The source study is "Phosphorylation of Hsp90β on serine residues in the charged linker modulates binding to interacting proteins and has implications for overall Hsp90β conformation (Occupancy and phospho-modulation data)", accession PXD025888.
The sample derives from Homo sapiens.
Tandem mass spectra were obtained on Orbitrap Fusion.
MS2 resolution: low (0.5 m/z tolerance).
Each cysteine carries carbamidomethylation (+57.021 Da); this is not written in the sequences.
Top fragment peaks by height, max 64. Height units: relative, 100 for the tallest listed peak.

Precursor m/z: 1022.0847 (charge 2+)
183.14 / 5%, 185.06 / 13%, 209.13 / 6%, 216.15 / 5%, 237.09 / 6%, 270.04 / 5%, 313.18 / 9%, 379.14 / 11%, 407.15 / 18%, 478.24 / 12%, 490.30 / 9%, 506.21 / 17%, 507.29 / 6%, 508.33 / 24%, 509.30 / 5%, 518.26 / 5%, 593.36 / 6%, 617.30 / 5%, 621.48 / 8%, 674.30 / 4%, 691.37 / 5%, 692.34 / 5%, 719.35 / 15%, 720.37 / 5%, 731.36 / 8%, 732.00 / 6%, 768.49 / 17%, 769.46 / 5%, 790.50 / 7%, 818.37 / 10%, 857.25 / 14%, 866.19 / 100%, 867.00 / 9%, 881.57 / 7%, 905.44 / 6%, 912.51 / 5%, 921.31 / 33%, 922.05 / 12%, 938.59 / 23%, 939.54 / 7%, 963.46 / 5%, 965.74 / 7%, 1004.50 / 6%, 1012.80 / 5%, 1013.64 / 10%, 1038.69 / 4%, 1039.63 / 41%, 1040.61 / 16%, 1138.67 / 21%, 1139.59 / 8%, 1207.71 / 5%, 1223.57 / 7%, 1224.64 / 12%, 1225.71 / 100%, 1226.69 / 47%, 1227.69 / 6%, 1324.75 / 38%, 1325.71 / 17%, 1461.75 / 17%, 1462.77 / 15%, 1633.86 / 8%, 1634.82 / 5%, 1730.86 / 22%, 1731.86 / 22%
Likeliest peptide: IAQPGDHVSVTGIFLPILR(+10.01)
Probability: 99%
Modified residues: a heavy SILAC label on R19
Precursor mass error: -0.2 ppm
Explained intensity: 73%
Observed mass: 2042.155 Da
Matched peaks:
  508.33 y4
  621.48 y5
  768.49 y6
  881.57 y7
  938.59 y8
  1039.63 y9
  1138.67 y10
  1225.71 y11
  1324.75 y12
  1461.75 y13
  731.36 y13^2+
  1633.86 y15
  1730.86 y16
  866.19 y16^2+
  965.74 y18^2+
  313.18 b3
  719.35 b7
  818.37 b8
  905.44 b9
  1004.50 b10
  490.30 y4-18
  1207.71 y11-18
  691.37 a7
  790.50 a8
  185.06 y1 or b2
  509.30 y4 isotope
  720.37 b7 isotope
  769.46 y6 isotope
  939.54 y8 isotope
  1040.61 y9 isotope
  1139.59 y10 isotope
  1226.69 y11 isotope
  1325.71 y12 isotope
  1462.77 y13 isotope
  1634.82 y15 isotope
  1731.86 y16 isotope